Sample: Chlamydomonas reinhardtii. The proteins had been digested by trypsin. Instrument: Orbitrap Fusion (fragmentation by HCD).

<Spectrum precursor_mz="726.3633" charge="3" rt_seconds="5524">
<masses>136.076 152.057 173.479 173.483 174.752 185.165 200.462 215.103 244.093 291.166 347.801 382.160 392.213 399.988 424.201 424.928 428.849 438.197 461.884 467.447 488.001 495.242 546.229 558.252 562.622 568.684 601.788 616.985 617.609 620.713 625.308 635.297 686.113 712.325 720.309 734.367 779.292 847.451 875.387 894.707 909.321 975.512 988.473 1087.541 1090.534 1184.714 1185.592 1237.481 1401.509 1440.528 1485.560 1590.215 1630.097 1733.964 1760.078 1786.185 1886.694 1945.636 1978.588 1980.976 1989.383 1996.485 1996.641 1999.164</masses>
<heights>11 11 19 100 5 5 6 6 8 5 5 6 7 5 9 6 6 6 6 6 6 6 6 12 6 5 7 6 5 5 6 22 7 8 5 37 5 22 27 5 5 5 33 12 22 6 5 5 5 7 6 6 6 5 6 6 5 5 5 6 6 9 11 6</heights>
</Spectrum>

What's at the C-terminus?
Lysine [K].

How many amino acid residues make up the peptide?
A total of 20 residues.

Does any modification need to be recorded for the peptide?
No modification to report.

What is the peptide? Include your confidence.
KDDQAPGYLVDQIVDQTGSK (prob. 99%)

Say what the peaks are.
- 734.367: y7
- 988.473: b9
- 875.387: b8
- 1090.534: y10
- 635.297: y6
- 847.451: y8
- 1087.541: b10
- 558.252: b5
- 136.076: imm Y
- 712.325: b7
- 601.788: b11++
- 392.213: y4
- 438.197: b8++
- 291.166: y3
- 975.512: y9